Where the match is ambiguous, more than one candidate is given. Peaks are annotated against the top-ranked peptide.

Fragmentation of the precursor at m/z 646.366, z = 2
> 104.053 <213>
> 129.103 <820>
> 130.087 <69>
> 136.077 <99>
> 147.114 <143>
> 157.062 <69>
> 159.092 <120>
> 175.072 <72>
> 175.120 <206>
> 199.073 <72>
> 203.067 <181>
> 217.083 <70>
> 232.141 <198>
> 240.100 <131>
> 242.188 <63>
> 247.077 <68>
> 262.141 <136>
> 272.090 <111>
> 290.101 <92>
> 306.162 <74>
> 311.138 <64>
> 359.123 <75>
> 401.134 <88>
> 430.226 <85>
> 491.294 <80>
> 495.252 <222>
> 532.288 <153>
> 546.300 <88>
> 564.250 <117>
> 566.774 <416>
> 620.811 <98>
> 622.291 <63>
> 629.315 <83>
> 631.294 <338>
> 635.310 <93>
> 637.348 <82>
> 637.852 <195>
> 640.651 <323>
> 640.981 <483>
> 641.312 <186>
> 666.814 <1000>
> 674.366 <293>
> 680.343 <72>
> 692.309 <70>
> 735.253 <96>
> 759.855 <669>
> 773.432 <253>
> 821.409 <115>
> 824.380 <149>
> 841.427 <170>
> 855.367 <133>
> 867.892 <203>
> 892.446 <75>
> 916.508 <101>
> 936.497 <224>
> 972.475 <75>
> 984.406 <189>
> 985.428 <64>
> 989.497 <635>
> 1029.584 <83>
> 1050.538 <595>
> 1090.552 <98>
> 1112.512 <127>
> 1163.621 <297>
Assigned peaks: imm. Y 136.08 | y(1) 175.12 | y(2) 232.14 | b(2) 242.19 | y(5) 546.30 | precursor-NH3 2+ 637.85 | y(6) 674.37 | y(7) 773.43 | y(8) 936.50 | y(9) 1050.54 | y(10) 1163.62
Assignment: KLNYVQNSLGR
Estimated probability: 99%
Chemical formula: C56H94N18O17
Calculated monoisotopic mass: 1290.7044 Da
Matched intensity: 21%
Backbone bonds with an ion: 8 of 10
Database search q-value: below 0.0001
Source protein: LacI-type HTH domain protein (DEACI_1351, A0A8S0VWM2)

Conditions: Taxonomy: Acididesulfobacillus acetoxydans. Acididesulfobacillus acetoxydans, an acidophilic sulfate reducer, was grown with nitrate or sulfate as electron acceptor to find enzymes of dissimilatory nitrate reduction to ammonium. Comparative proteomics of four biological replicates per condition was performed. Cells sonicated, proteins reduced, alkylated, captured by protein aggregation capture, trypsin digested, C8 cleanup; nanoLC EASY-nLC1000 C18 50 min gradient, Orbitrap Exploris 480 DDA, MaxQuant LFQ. Sample conditions: strain: DSM 29876; material: cells; medium: anoxic basal medium with glycerol and yeast extract; time: mid-exponential phase; treatment: nitrate as electron acceptor (20 mM nitrate). Enzymatic digestion was performed using trypsin. Spectra from Orbitrap Exploris 480, fragmentation method HCD.